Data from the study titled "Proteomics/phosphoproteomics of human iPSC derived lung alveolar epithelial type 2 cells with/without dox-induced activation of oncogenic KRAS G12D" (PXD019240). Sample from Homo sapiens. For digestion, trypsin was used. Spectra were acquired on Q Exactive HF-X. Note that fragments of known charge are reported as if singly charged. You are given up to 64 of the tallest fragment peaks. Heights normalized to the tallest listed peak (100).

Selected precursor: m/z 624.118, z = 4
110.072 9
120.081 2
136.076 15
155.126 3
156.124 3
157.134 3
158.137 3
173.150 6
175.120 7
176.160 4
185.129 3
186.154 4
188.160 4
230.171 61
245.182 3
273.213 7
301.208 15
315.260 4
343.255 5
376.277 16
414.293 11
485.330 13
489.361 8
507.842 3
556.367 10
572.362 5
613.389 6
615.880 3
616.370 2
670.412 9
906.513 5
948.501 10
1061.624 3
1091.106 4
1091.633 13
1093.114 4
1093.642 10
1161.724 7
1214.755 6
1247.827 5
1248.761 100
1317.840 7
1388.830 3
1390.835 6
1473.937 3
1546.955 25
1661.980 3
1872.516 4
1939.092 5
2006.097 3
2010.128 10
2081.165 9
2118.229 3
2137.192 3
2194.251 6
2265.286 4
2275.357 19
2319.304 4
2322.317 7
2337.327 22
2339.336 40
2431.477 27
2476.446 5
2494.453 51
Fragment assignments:
| m/z | ion |
|---|---|
| 136.08 | Y immonium |
| 230.17 | tag ion |
| 245.18 | y2^2 |
| 273.21 | a1 |
| 301.21 | b1 |
| 376.28 | y1 |
| 414.29 | b2 |
| 485.33 | b3 |
| 489.36 | y2 |
| 556.37 | b4 |
| 613.39 | b5 |
| 670.41 | b6 |
| 948.50 | b8 |
| 1317.84 | y7 |
Match: [TMT6plex]-ALAAGGYDVEK[TMT6plex]NNSRIK[TMT6plex] [firm, 99%]
Chemical formula: C101[13C]12H188N27[15N]3O32
Monoisotopic mass: 2492.4320 Da
Explained intensity: 28%
Bond coverage: 10 of 16
Protein match: Histone H1.5 (H1-5, P16401)
Residues: 68-84